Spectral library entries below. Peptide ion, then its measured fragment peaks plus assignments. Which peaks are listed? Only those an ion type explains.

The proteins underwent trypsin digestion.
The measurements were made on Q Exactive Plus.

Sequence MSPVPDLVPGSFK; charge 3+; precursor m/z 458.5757
120.08 0.920 (imm. F) | 129.10 0.521 (y1-H2O+) | 130.09 0.064 (y1-NH3+) |
147.11 0.226 (y1+) | 242.11 0.233 (PGS internal) | 268.15 0.111 (y5++) |
294.18 0.092 (y2+) | 326.17 0.286 (PDL internal) | 381.21 0.064 (y3+) |
387.20 0.083 (a4+) | 409.21 0.120 (PVPD internal) | 415.20 0.064 (b4+) |
438.23 0.226 (y4+) | 517.27 0.205 (y5-H2O+) | 535.29 1.000 (y5+) |
712.37 0.066 (a7+) | 740.36 0.088 (b7+)
Match confidence: 99%

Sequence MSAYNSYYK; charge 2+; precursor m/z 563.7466
104.05 1.000 (imm. M) | 129.10 0.178 (y1-H2O+) | 136.08 0.485 (imm. Y) |
147.11 0.144 (y1+) | 191.08 0.318 (a2+) | 201.07 0.125 (b2-H2O+) |
219.08 0.132 (b2+) | 272.11 0.164 (b3-H2O+) | 310.18 0.098 (y2+) |
674.32 0.157 (y5+) | 837.38 0.162 (y6+) | 908.41 0.117 (y7+) |
995.44 0.327 (y8+)
Match confidence: 99%

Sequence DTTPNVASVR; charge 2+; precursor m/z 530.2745
74.06 0.241 (imm. T) | 175.12 0.183 (y1+) | 189.09 0.154 (a2+) |
199.07 0.304 (b2-H2O+) | 212.10 0.239 (PN internal) | 217.08 0.096 (b2+) |
300.12 0.229 (b3-H2O+) | 361.22 0.053 (y3+) | 371.71 0.152 (y7++) |
413.23 0.051 (y8-H2O++) | 432.26 0.352 (y4+) | 645.37 0.348 (y6+) |
742.42 1.000 (y7+) | 843.47 0.056 (y8+)
Match confidence: 99%

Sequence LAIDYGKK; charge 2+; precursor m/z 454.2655
84.08 0.185 (imm. K-NH3) | 86.10 1.000 (imm. L/I) | 88.04 0.016 (imm. D) |
129.10 0.204 (y1-H2O+) | 130.09 0.055 (y1-NH3+) | 136.08 0.080 (imm. Y) |
147.11 0.053 (y1+) | 157.13 0.323 (a2+) | 185.13 0.175 (b2+) |
186.12 0.062 (GK internal) | 275.21 0.025 (y2+) | 300.16 0.020 (AID internal) |
332.23 0.029 (y3+) | 349.19 0.015 (YGK internal) | 495.29 0.155 (y4+) |
610.32 0.105 (y5+) | 706.38 0.017 (y6-NH3+) | 723.40 0.215 (y6+) |
794.44 0.154 (y7+)
Match confidence: 99%